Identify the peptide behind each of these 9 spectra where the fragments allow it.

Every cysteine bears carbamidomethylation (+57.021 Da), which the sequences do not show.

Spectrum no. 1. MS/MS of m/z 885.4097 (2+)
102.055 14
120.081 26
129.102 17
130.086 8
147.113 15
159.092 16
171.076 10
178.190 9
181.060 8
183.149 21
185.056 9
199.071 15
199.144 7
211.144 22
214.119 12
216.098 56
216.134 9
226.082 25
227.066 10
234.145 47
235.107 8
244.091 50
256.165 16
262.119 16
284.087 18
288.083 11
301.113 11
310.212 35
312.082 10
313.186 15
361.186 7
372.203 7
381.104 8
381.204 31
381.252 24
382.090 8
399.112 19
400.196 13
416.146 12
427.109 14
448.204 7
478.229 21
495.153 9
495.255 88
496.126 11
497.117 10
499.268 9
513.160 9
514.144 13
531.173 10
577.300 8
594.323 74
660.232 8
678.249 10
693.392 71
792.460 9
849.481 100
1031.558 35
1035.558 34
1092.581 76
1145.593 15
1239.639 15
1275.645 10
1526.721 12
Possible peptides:
#1 NEGDDFGWGVVVNFSK [99%]
Chemical formula: C80H112N20O26 | Mass error: -0.5 ppm
Identified fragments: 147.11 (y1); 234.15 (y2); 495.26 (y4); 594.32 (y5); 693.39 (y6); 792.46 (y7); 849.48 (y8); 1035.56 (y9); 1092.58 (y10); 1239.64 (y11); 1526.72 (y14); 244.09 (b2); 301.11 (b3); 416.15 (b4); 531.17 (b5); 129.10 (y1-H2O); 130.09 (y1-NH3); 216.13 (y2-H2O); 478.23 (y4-NH3); 577.30 (y5-NH3); 226.08 (b2-H2O); 227.07 (b2-NH3); 284.09 (b3-NH3); 399.11 (b4-NH3); 513.16 (b5-H2O); 514.14 (b5-NH3); 660.23 (b6-H2O); 216.10 (a2); 199.14 (int(VV)); 214.12 (int(VN)); 235.11 (int(FS)); 256.17 (int(GVV)); 262.12 (int(NF)); 288.08 (int(GDD)); 313.19 (int(VVN)); 361.19 (int(VNF)); 400.20 (int(GWGV)); 102.06 (immonium E); 120.08 (immonium F); 159.09 (immonium W)

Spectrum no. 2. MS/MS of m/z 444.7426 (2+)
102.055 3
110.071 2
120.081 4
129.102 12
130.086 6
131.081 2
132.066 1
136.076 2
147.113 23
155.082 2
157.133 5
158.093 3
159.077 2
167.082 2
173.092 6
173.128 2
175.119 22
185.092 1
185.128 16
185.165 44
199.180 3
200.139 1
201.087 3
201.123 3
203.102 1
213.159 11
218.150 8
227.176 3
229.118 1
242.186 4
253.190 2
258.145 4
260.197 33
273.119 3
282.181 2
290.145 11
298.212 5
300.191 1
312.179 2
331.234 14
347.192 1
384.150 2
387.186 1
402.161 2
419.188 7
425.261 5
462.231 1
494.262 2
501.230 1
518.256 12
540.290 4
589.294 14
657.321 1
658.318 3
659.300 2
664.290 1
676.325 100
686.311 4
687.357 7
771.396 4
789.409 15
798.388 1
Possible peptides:
#1 VLSAVEDR [99%]
Chemical formula: C37H65N11O14 | Mass error: -0.7 ppm
Identified fragments: 175.12 (y1); 290.15 (y2); 419.19 (y3); 518.26 (y4); 589.29 (y5); 676.33 (y6); 789.41 (y7); 213.16 (b2); 300.19 (b3); 158.09 (y1-NH3); 273.12 (y2-NH3); 402.16 (y3-NH3); 501.23 (y4-NH3); 658.32 (y6-H2O); 659.30 (y6-NH3); 771.40 (y7-H2O); 282.18 (b3-H2O); 185.17 (a2); 131.08 (int(SA-CO)); 159.08 (int(SA)); 173.13 (int(LS-CO)); 201.12 (int(LS)); 229.12 (int(VE)); 258.15 (int(SAV)); 387.19 (int(SAVE)); 102.06 (immonium E)

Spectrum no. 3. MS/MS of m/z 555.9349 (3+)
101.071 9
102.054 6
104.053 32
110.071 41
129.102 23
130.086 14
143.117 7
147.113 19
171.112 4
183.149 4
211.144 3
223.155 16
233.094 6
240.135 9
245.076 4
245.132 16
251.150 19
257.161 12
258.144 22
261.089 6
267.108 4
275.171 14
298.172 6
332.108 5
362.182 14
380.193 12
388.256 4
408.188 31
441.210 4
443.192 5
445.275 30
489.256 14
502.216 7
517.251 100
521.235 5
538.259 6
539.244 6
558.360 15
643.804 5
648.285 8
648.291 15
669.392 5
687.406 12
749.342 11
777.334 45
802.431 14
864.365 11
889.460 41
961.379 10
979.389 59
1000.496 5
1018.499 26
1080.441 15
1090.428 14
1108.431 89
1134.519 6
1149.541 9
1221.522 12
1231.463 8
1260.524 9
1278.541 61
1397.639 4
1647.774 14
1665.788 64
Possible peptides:
#1 HIEHMESDELGLQK [99%]
Chemical formula: C70H112N20O25S | Mass error: +0.0 ppm
Identified fragments: 147.11 (y1); 275.17 (y2); 388.26 (y3); 445.28 (y4); 558.36 (y5); 687.41 (y6); 802.43 (y7); 889.46 (y8); 1018.50 (y9); 1149.54 (y10); 643.80 (y11 2+); 251.15 (b2); 380.19 (b3); 517.25 (b4); 648.29 (b5); 777.33 (b6); 864.37 (b7); 979.39 (b8); 1108.43 (b9); 1221.52 (b10); 1278.54 (b11); 129.10 (y1-H2O); 130.09 (y1-NH3); 257.16 (y2-H2O); 258.14 (y2-NH3); 669.39 (y6-H2O); 1000.50 (y9-H2O); 1397.64 (y12-H2O); 362.18 (b3-H2O); 961.38 (b8-H2O); 1090.43 (b9-H2O); 1260.52 (b11-H2O); 223.16 (a2); 489.26 (a4); 749.34 (a6); 1080.44 (a9); 1665.79 (parent); 143.12 (int(LG-CO)); 171.11 (int(LG)); 233.09 (int(ME-CO)); 245.08 (int(DE)); 261.09 (int(ME)); 267.11 (int(EH)); 332.11 (int(ESD)); 101.07 (immonium Q); 102.05 (immonium E); 104.05 (immonium M); 110.07 (immonium H)

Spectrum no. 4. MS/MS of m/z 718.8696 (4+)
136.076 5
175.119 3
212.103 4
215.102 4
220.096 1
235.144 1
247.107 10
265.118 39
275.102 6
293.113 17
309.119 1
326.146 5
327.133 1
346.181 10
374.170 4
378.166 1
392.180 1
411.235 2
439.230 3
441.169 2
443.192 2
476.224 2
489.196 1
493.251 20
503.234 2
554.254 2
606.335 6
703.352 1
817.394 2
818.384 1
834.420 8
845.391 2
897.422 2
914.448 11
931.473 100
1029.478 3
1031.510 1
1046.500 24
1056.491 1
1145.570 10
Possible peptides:
#1 QREEFQQQAANLTAIIDEKEQNLR [60%]
Identified fragments: 175.12 (y1); 1031.51 (y8); 818.38 (b6); 1056.49 (b8-H2O)

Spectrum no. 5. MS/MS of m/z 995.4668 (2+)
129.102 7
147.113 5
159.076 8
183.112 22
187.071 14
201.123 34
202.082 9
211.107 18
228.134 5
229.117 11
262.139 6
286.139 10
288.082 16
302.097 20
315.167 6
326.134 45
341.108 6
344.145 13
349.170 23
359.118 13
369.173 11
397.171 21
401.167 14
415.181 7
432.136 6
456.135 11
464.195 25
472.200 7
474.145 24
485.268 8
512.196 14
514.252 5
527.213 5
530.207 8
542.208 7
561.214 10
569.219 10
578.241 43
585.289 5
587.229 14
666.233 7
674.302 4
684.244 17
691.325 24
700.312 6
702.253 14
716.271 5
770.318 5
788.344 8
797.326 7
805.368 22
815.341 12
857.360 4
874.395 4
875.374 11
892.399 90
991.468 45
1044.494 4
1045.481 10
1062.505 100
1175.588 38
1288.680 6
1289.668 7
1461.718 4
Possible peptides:
#1 EVDADGDLIAVSNLNDSDK [99%]
Chemical formula: C81H132N22O36 | Mass error: +0.8 ppm
Identified fragments: 147.11 (y1); 262.14 (y2); 349.17 (y3); 464.20 (y4); 578.24 (y5); 691.33 (y6); 805.37 (y7); 892.40 (y8); 991.47 (y9); 1062.51 (y10); 1175.59 (y11); 1288.68 (y12); 229.12 (b2); 344.15 (b3); 415.18 (b4); 530.21 (b5); 587.23 (b6); 702.25 (b7); 815.34 (b8); 129.10 (y1-H2O); 561.21 (y5-NH3); 674.30 (y6-NH3); 788.34 (y7-NH3); 874.40 (y8-H2O); 875.37 (y8-NH3); 1044.49 (y10-H2O); 1045.48 (y10-NH3); 211.11 (b2-H2O); 326.13 (b3-H2O); 397.17 (b4-H2O); 512.20 (b5-H2O); 569.22 (b6-H2O); 684.24 (b7-H2O); 797.33 (b8-H2O); 201.12 (a2); 159.08 (int(DA-CO)); 187.07 (int(DA)); 202.08 (int(SN)); 228.13 (int(NL)); 286.14 (int(VDA)); 288.08 (int(DGD)); 302.10 (int(DAD)); 315.17 (int(SNL)); 359.12 (int(DADG)); 401.17 (int(VDAD)); 432.14 (int(NDSD))

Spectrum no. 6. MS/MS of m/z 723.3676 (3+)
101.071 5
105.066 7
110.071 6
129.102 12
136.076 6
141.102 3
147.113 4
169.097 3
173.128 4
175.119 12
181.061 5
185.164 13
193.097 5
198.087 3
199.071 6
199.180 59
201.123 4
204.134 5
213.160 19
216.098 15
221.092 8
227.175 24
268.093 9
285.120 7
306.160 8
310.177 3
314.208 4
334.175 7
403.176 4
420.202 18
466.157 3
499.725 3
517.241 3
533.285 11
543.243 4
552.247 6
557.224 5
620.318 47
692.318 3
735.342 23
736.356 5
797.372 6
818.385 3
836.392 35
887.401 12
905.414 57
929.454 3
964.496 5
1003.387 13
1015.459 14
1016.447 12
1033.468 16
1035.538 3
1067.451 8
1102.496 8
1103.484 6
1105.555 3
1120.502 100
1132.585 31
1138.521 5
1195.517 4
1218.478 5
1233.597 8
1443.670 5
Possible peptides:
#1 GYLIKPTTVTECLHTFCK [90%]
Chemical formula: C97H154N24O28S2 | Mass error: +0.2 ppm
Identified fragments: 147.11 (y1); 692.32 (y5); 1195.52 (y9); 797.37 (y13 2+); 221.09 (b2); 334.18 (b3); 129.10 (y1-H2O); 193.10 (a2); 110.07 (immonium H); 136.08 (immonium Y)

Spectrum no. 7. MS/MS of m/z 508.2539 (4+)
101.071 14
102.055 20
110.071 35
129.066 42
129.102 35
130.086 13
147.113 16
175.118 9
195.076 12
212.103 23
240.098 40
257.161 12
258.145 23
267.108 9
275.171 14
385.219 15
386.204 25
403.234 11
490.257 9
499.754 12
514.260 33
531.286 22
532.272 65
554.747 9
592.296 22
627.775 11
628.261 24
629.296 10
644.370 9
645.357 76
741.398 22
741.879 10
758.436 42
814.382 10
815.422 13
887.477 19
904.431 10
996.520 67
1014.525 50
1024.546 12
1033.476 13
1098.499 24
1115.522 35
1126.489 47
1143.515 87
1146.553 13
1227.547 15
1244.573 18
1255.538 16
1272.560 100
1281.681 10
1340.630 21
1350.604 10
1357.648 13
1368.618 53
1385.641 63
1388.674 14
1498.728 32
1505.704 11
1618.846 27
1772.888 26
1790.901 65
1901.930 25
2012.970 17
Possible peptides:
#1 (-17.03)-QQGDHSLKEHELLEQQK [99%]
Chemical formula: C86H136N26O31 | Mass error: +0.0 ppm
Identified fragments: 147.11 (y1); 275.17 (y2); 403.23 (y3); 532.27 (y4); 645.36 (y5); 758.44 (y6); 887.48 (y7); 1024.55 (y8); 1281.68 (y10); 741.40 (y12 2+); 1618.85 (y13); 1790.90 (y15); 240.10 (b2); 1143.52 (b10); 1272.56 (b11); 1385.64 (b12); 1498.73 (b13); 814.38 (b14 2+); 129.10 (y1-H2O); 130.09 (y1-NH3); 257.16 (y2-H2O); 258.15 (y2-NH3); 385.22 (y3-H2O); 386.20 (y3-NH3); 514.26 (y4-H2O); 1772.89 (y15-H2O); 1901.93 (y16-NH3); 1126.49 (b10-NH3); 1255.54 (b11-NH3); 627.78 (b11-H2O 2+); 1368.62 (b12-NH3); 212.10 (a2); 1115.52 (a10); 1357.65 (a12); 267.11 (int(EH)); 101.07 (immonium Q); 102.06 (immonium E); 110.07 (immonium H)

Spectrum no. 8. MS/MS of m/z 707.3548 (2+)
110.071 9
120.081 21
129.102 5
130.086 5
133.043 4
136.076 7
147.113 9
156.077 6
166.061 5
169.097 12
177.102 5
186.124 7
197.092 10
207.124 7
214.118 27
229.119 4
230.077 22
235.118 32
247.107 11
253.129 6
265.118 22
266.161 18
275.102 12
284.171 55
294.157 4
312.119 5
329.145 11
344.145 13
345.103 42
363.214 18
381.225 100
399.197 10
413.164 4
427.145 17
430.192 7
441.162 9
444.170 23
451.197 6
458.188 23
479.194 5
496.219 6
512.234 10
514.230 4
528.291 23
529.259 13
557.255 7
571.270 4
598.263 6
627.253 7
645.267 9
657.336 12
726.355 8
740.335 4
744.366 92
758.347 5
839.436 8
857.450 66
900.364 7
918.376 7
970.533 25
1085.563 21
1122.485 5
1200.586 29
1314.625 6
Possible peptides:
#1 VNDDLISEFPHK [99%]
Chemical formula: C63H96N16O21 | Mass error: +1.0 ppm
Identified fragments: 147.11 (y1); 284.17 (y2); 381.23 (y3); 528.29 (y4); 657.34 (y5); 744.37 (y6); 857.45 (y7); 970.53 (y8); 1085.56 (y9); 1200.59 (y10); 1314.63 (y11); 214.12 (b2); 329.15 (b3); 444.17 (b4); 557.26 (b5); 129.10 (y1-H2O); 130.09 (y1-NH3); 266.16 (y2-H2O); 363.21 (y3-H2O); 726.36 (y6-H2O); 839.44 (y7-H2O); 197.09 (b2-NH3); 312.12 (b3-NH3); 427.15 (b4-NH3); 186.12 (a2); 529.26 (a5); 207.12 (int(PH-CO)); 229.12 (int(DL)); 230.08 (int(ND)); 235.12 (int(PH)); 344.15 (int(DDL)); 345.10 (int(NDD)); 458.19 (int(NDDL)); 110.07 (immonium H); 120.08 (immonium F)

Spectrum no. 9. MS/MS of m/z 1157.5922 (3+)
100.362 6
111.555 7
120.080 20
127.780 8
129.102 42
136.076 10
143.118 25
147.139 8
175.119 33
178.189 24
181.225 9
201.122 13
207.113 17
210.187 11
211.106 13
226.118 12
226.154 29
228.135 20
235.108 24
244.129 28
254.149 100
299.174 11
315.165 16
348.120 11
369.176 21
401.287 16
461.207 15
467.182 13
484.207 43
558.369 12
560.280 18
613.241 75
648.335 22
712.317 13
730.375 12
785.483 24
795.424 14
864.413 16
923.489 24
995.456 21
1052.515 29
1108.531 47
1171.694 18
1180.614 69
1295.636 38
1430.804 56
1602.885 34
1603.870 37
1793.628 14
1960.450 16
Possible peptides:
#1 FSADKVDTMIVQAISLLDDLDKELNNYIMR [90%]
Chemical formula: C152H248N38O50S2 | Mass error: +2.2 ppm
Identified fragments: 175.12 (y1); 923.49 (y7); 1052.52 (y8); 1180.61 (y9); 1295.64 (y10); 235.11 (b2); 648.34 (b6); 864.41 (b8); 995.46 (b9); 1108.53 (b10); 207.11 (a2); 299.17 (int(VQA)); 315.17 (int(ADK)); 348.12 (int(DTM)); 461.21 (int(DTMI)); 120.08 (immonium F); 136.08 (immonium Y)

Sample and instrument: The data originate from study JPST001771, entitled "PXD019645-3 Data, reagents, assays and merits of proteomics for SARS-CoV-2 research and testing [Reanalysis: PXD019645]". The digesting enzyme was trypsin. Acquired on Orbitrap Fusion Lumos.